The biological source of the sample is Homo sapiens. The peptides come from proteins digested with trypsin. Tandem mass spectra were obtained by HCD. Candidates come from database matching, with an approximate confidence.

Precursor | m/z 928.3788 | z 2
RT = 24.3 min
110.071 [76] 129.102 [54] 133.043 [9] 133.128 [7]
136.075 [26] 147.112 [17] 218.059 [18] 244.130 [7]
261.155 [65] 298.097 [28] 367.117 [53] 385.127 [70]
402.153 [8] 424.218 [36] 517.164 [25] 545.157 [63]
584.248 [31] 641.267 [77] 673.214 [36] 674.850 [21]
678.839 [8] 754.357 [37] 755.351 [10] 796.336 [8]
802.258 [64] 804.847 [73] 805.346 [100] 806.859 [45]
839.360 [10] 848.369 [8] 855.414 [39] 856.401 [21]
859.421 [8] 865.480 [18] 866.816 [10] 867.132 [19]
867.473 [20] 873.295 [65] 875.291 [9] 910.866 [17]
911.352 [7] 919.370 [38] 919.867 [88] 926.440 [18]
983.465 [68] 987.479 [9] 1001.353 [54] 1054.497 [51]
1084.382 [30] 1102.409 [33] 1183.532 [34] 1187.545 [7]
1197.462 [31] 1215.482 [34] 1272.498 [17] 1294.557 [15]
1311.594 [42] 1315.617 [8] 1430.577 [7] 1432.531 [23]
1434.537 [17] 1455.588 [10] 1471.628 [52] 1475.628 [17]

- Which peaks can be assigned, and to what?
  805.346 [y_14^2 M+1], 919.867 [p-NH3^2], 641.267 [y_5], 110.071 [immonium H], 804.847 [y_14^2], 385.127 [b_3], 983.465 [y_9], 873.295 [b_7], 261.155 [y_2], 802.258 [b_6], 545.157 [b_4], 129.102 [y_1-H2O], 1001.353 [b_9], 367.117 [b_3-H2O], 1471.628 [y_13], 1054.497 [y_10], 1311.594 [y_12], 919.370 [p-H2O^2], 754.357 [y_6], 424.218 [y_3], 673.214 [b_5], 1215.482 [b_11], 1183.532 [y_11], 1102.409 [b_10], 1197.462 [b_11-H2O], 584.248 [y_4], 1084.382 [b_10-H2O], 298.097 [int(HC(+57.02))], 136.075 [immonium Y], 517.164 [a_4], 1432.531 [b_13], 218.059 [int(GC(+57.02))], 926.440 [y_8], 1272.498 [b_12], 147.112 [y_1], 1294.557 [y_12-NH3], 839.360 [y_15-H2O^2], 133.043 [a_1], 796.336 [y_14-NH3^2], 848.369 [y_15^2], 244.130 [y_2-NH3]

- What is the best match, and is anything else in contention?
  #1 C(+57.02)SHC(+57.02)QEAGATLGC(+57.02)YNK, probability 0.99

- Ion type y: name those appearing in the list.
  y1, y2, y3, y4, y5, y6, y8, y9, y10, y11, y12, y13, y14 and y15.